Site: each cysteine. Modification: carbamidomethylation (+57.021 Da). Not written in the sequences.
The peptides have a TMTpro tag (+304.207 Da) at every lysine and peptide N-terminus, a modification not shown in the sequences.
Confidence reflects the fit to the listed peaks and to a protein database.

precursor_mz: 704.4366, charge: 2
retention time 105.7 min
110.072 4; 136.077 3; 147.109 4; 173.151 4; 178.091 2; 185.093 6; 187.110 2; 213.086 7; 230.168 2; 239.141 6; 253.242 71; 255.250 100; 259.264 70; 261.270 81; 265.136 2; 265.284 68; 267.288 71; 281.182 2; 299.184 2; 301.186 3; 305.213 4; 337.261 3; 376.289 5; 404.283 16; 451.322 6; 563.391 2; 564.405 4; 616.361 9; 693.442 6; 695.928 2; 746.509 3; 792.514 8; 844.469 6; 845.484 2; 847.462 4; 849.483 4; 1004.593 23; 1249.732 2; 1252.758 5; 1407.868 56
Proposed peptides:
1. VPDVELK 90%
Precursor error: -3.1 ppm
Matched intensity: 21%
Cleavages seen: 5 of 6
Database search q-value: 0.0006
Interpreted peaks: 1407.868 = precursor, 1004.593 = y6, 404.283 = b1, 616.361 = b3, 792.514 = y4, 693.442 = y3, 844.469 = b5, 451.322 = y1, 376.289 = a1, 305.213 = intact tag, 564.405 = y2, 695.928 = precursor-17^2+

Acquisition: Sample source (organism): Cricetulus griseus. Conditions of this sample: run type: fraction series; strain: CHO-K1 GS; material: cells; extract: tryptic peptides, high pH reversed-phase fraction; fraction: fraction 2. The digest was prepared with trypsin. Spectra from timsTOF Pro.